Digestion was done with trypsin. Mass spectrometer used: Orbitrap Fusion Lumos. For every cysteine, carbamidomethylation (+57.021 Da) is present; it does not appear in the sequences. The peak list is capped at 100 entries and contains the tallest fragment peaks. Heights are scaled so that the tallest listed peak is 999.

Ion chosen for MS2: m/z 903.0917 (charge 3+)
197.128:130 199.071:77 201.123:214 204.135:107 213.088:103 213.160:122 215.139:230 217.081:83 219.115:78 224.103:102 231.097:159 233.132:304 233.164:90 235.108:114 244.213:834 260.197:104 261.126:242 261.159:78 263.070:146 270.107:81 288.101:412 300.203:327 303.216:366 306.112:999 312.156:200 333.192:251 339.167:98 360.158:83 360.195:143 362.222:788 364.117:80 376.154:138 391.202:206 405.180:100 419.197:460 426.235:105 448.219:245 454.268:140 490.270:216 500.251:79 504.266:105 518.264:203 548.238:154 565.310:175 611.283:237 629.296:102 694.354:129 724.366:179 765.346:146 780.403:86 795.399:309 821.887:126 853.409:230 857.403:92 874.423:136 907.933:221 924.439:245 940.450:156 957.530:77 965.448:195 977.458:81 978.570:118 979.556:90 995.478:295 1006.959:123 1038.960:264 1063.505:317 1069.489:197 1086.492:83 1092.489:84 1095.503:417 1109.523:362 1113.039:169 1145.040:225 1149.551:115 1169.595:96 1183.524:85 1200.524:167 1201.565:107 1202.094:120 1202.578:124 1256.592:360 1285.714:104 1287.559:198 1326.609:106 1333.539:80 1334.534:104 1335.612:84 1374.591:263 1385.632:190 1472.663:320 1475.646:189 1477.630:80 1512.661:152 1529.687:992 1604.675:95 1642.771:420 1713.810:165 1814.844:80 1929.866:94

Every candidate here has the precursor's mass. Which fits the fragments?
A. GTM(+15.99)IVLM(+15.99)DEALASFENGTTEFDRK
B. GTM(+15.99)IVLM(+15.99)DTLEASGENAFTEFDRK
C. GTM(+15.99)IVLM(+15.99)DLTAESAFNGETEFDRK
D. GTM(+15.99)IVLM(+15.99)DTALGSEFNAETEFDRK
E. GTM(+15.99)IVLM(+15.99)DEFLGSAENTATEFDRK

The answer is D. The b and y ion matches total 15 for A, 18 for B, 18 for C, 26 for D and 15 for E.

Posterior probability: 99%
Assignments:
- 199.07: internal DT-H2O
- 213.09: internal ET-H2O
- 213.16: internal IV
- 217.08: internal DT
- 231.10: internal ET
- 233.13: internal M(+15.99)I-CO
- 261.13: internal M(+15.99)I
- 263.07: internal M(+15.99)D
- 288.10: b3-H2O
- 303.22: y2
- 306.11: b3
- 339.17: y5-NH3(2+)
- 360.20: internal M(+15.99)IV
- 364.12: internal M(+15.99)DT
- 376.15: internal LM(+15.99)D
- 391.20: a4
- 419.20: b4
- 454.27: b5-CH4SO
- 490.27: a5
- 500.25: b5-H2O
- 518.26: b5
- 565.31: y4
- 694.35: y5
- 765.35: y13(2+)
- 795.40: y6
- 821.89: y14(2+)
- 857.40: y15(2+)
- 907.93: y16(2+)
- 924.44: y7
- 965.45: y17(2+)
- 977.46: y8-H2O
- 995.48: y8
- 1006.96: y18-CH4SO(2+)
- 1038.96: y18(2+)
- 1063.51: y19-CH4SO(2+)
- 1086.49: y19-H2O(2+)
- 1092.49: y9-NH3
- 1095.50: y19(2+)
- 1109.52: y9
- 1113.04: y20-CH4SO(2+)
- 1145.04: y20(2+)
- 1256.59: y10
- 1385.63: y11
- 1472.66: y12
- 1512.66: y13-NH3
- 1529.69: y13
- 1642.77: y14
- 1713.81: y15
- 1814.84: y16
- 1929.87: y17